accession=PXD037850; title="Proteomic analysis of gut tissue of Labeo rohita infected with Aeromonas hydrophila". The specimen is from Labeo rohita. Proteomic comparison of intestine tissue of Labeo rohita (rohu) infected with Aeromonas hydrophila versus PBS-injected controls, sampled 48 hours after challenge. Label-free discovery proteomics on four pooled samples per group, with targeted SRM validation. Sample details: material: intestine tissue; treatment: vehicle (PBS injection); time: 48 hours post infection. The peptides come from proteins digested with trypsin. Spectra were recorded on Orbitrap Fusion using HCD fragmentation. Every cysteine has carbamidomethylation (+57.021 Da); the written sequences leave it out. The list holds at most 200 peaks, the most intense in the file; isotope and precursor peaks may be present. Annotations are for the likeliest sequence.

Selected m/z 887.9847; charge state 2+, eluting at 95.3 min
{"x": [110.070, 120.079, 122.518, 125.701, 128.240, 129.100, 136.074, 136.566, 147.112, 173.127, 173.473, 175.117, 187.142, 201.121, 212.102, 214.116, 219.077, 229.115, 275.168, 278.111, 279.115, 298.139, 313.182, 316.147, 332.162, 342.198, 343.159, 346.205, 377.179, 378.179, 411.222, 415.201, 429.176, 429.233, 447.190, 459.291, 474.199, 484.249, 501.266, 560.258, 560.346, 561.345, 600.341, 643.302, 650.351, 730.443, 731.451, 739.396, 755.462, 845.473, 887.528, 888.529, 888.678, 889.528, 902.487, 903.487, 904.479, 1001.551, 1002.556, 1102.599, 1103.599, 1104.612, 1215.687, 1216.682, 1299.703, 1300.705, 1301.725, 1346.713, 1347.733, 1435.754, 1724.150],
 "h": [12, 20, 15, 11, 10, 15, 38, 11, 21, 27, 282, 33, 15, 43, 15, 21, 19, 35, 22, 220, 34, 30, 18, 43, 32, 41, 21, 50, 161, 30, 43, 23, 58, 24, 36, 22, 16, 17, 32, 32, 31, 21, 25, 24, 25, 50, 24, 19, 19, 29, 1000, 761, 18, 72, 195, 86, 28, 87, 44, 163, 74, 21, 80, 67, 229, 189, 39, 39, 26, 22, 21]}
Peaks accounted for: y1 147.11 | y2 275.17 | y3 346.21 | y4 459.29 | y5 560.35 | y7 730.44 | y8 845.47 | y9 902.49 | y10 1001.55 | y11 1102.60 | y12 1215.69 | y13 1346.71 | b2 229.12 | b3 342.20 | b4 429.23 | y1-H2O 129.10 | b4-H2O 411.22 | a2 201.12 | int. DLS-H2O 298.14 | int. LAQ 313.18 | int. DLS 316.15 | int. LSM 332.16 | int. GDGL 343.16 | int. DLSM 447.19 | y5 isotope 561.35 | y7 isotope 731.45 | y9 isotope 903.49 | y10 isotope 1002.56 | y11 isotope 1103.60 | y11 2nd isotope 1104.61 | y12 isotope 1216.68
Peptide call: IDLSMLTVGDGLTLAQK
Match confidence: 0.99
Modified residues: none
Chemical formula: C77H135N19O26S
Share of listed intensity explained: 29%
Precursor neutral mass: 1773.955 Da